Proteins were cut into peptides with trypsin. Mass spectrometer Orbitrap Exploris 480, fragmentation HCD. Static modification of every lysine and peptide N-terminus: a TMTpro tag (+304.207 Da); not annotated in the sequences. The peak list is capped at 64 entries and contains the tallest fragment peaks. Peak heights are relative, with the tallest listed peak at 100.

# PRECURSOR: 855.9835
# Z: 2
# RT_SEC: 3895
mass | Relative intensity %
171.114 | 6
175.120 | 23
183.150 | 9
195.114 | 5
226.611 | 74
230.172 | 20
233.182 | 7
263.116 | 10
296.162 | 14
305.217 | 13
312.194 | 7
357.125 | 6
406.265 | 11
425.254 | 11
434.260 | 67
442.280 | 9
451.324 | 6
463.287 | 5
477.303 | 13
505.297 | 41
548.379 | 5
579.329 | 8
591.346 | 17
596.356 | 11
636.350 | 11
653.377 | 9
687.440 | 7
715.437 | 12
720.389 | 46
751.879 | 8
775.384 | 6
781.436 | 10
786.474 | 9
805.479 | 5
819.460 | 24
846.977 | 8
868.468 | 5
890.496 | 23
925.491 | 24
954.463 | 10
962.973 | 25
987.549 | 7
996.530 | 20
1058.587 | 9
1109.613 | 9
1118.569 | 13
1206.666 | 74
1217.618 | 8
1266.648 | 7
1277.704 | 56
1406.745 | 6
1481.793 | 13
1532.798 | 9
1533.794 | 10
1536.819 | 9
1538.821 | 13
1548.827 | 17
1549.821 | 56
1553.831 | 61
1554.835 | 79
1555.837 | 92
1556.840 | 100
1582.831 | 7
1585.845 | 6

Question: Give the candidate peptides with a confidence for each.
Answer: EAPLAGSGAGPGPGLR
Chance of being right: 99%

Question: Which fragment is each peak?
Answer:
ion	m/z
y14	1206.666
b1	434.260
y15	1277.704
b2	505.297
y11	925.491
y1	175.120
y12	996.530
cleaved tag	305.217
a2	477.303
b4	715.437
y4-NH3	425.254
y6	596.356
y7-NH3	636.350
a1	406.265
y9	781.436
b5	786.474
y7	653.377
y13	1109.613
y4	442.280
b9	1058.587
prec-H2O^2	846.977
y6-NH3	579.329
b8	987.549
a4	687.440
y10	868.468

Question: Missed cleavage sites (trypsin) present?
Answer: None present.

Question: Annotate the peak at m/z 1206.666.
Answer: m/z 1206.666 is identified as y14, representing the last 14 residues (PLAGSGAGPGPGLR), charge 1+.

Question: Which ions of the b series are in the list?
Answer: b1, b2, b4, b5, b8 and b9.

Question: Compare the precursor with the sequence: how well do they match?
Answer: Using the theoretical m/z of 855.9765, one obtains an error of +8.1 ppm.